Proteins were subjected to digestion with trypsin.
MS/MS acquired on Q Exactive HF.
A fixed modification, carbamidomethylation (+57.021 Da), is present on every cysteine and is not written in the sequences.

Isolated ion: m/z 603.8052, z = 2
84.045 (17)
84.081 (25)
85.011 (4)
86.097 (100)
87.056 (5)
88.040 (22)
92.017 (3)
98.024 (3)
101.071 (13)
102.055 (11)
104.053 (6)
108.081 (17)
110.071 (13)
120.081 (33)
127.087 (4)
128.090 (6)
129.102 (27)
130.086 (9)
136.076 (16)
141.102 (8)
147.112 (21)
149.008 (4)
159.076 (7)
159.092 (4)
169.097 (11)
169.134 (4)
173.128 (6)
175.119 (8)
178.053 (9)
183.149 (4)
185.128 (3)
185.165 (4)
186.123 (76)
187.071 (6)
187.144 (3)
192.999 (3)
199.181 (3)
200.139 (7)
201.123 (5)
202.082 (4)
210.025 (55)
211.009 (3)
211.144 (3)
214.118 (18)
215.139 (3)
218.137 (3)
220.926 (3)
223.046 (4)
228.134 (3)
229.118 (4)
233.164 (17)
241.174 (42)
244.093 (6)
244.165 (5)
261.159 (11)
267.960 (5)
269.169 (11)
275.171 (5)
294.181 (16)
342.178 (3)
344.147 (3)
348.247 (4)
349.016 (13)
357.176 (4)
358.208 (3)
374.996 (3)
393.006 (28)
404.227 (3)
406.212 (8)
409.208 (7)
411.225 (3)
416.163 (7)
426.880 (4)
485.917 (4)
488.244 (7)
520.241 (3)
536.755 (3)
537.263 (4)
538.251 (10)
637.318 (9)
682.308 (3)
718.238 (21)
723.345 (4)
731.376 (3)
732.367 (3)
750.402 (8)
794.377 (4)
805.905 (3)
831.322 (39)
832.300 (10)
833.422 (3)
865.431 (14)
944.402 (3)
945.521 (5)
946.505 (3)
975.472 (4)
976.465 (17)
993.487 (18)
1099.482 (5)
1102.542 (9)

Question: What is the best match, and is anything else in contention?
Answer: NVQDLVEDFK, probability 0.99

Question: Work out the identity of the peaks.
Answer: E-H2O immonium at 84.045; K-NH3 immonium at 84.081; L/I immonium at 86.097; a1 at 87.056; D immonium at 88.040; Q immonium at 101.071; E immonium at 102.055; F immonium at 120.081; y1-H2O at 129.102; y1-NH3 at 130.086; y1 at 147.112; a2 at 186.123; b2 at 214.118; y2 at 294.181; b3 at 342.178; internal VED at 344.147; internal QDL at 357.176; y3 at 409.208; y8-H2O++ at 488.244; y4-H2O at 520.241; y4 at 538.251; y5 at 637.318; y6 at 750.402; y7 at 865.431; y8-H2O at 975.472; y8-NH3 at 976.465; y8 at 993.487